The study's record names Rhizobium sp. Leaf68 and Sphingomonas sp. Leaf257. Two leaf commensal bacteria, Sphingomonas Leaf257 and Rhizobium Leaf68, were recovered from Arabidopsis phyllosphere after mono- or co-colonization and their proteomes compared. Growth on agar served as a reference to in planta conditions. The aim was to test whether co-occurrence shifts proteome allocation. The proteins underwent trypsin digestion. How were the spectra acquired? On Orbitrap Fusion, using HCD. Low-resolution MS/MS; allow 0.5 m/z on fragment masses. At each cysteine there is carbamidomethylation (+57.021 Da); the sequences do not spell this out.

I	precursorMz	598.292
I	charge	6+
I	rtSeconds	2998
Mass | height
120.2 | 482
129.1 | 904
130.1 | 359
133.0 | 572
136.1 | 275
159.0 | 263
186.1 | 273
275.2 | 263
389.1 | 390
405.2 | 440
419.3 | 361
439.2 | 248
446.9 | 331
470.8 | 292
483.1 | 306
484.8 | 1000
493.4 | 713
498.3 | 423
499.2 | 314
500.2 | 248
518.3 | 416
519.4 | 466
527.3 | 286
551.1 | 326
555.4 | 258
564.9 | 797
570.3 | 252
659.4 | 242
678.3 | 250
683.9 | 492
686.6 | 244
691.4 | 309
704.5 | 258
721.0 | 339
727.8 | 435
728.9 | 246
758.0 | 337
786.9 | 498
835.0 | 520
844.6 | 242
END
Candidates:
- RQNKPGGVMCVSCAWGKPAKPHIAEFCENGAK, 90%
PTMs: only the fixed ones; Molecular formula: C153H242N48O44S4; Calculated monoisotopic mass: 3583.7057 Da; Precursor neutral mass: 3583.708 Da; Order not shown by the fragments: R1-K4, P5-V8, V11-S12, A14-K17, P18-F26, G30-K32
Assignments:
120.2	immonium F
129.1	a1 or y1-H2O
159.0	immonium W
275.2	y3
389.1	y4
419.3	b8^2
484.8	b9^2
518.3	y5
527.3	b4
564.9	b10^2
678.3	y6
704.5	y19^3
758.0	y20^3
835.0	y15^2